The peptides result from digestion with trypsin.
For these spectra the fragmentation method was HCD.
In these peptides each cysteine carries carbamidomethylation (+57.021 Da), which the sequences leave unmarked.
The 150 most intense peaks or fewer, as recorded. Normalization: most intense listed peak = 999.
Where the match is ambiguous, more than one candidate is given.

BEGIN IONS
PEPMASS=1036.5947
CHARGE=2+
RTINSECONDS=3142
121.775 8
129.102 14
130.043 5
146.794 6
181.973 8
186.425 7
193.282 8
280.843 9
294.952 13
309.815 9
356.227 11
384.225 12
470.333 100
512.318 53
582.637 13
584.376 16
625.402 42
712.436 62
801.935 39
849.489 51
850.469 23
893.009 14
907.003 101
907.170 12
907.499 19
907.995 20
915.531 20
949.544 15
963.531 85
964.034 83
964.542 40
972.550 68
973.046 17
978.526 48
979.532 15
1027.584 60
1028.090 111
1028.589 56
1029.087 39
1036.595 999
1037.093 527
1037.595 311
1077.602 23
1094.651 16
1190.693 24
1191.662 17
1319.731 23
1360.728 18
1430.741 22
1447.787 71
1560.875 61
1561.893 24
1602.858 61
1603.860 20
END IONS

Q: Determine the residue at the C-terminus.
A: K, lysine.

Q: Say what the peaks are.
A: [(470.333, "y4"), (584.376, "y5 +N"), (712.436, "y7 +GA"), (849.489, "y8 +H"), (978.526, "y9 +E"), (1077.602, "y10 +V"), (1190.693, "y11 +L"), (1319.731, "y12 +E"), (1447.787, "y13 +Q"), (1560.875, "y14 +I"), (915.531, "y17^2+ +LGV"), (972.550, "y18^2+ +N"), (356.227, "b3 +KNL"), (512.318, "b5 +GV"), (625.402, "b6 +I"), (1094.651, "b10"), (1602.858, "b15"), (801.935, "b15^2+"), (850.469, "b16^2+ +P"), (907.003, "b17^2+ +L"), (963.531, "b18^2+ +L"), (129.102, "y1-H2O"), (1430.741, "y13-NH3"), (1027.584, "precursor-H2O^2+"), (1028.090, "precursor-NH3^2+"), (1036.595, "precursor^2+"), (384.225, "int. NLGV"), (907.499, "b17^2+ isotope"), (907.995, "b17^2+ 2nd isotope"), (964.034, "b18^2+ isotope"), (964.542, "b18^2+ 2nd isotope"), (973.046, "y18^2+ isotope"), (979.532, "y9 isotope"), (1028.589, "precursor-NH3^2+ isotope"), (1029.087, "precursor-NH3^2+ 2nd isotope"), (1037.093, "precursor^2+ isotope"), (1037.595, "precursor^2+ 2nd isotope"), (1603.860, "b15 isotope")]

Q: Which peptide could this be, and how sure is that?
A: KNLGVIQELVEHGANPLLK (confidence 99%)